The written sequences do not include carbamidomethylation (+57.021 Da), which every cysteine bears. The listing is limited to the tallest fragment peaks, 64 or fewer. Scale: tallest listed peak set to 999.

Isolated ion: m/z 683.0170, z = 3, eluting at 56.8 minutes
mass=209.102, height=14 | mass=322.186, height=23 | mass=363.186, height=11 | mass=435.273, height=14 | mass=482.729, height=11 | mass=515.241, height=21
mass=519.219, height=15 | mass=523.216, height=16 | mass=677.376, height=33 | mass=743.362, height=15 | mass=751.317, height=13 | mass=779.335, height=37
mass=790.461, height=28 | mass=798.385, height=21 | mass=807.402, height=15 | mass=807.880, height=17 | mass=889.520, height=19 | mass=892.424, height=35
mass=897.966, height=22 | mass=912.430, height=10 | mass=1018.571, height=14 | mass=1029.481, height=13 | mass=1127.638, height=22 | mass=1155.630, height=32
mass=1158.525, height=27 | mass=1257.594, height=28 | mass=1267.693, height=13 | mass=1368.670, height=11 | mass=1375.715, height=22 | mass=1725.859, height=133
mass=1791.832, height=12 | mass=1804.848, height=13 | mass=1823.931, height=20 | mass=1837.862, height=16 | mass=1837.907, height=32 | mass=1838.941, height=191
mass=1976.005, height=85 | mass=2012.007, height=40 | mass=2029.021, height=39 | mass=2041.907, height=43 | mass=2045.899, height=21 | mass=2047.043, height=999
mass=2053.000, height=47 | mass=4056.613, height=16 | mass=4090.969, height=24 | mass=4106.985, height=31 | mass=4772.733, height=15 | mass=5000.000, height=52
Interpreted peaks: 209.10 is b(2)+ | 322.19 is b(3)+ | 363.19 is y(3)+ | 435.27 is b(4)+ | 515.24 is y(8)++ | 523.22 is y(4)+ | 677.38 is b(6)+ | 779.34 is y(6)+ | 790.46 is b(7)+ | 798.39 is y(13)-NH3++ | 889.52 is b(8)+ | 892.42 is y(7)+ | 1018.57 is b(9)+ | 1029.48 is y(8)+ | 1127.64 is a(10)+ | 1155.63 is b(10)+ | 1158.53 is y(9)+ | 1257.59 is y(10)+ | 1725.86 is y(14)+ | 1838.94 is y(15)+ | 1976.01 is y(16)+ | 2047.04 is precursor+
Assignment: AHLIQNIVEHLQQCTDK (confidence 99%)
Modifications: only the fixed ones
Formula: C87H143N27O28S
Calculated mass: 2046.0317 Da
Precursor mass error: -1.2 ppm
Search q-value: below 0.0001
Neutral mass: 2046.029 Da

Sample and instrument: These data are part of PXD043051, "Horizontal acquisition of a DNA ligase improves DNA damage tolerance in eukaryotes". The material is from Adineta vaga. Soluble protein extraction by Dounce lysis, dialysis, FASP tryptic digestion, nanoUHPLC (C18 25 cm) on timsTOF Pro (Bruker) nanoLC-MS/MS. Conditions of this sample: material: whole animal soluble protein extract. Protease for the digest: trypsin. The data come from timsTOF Pro.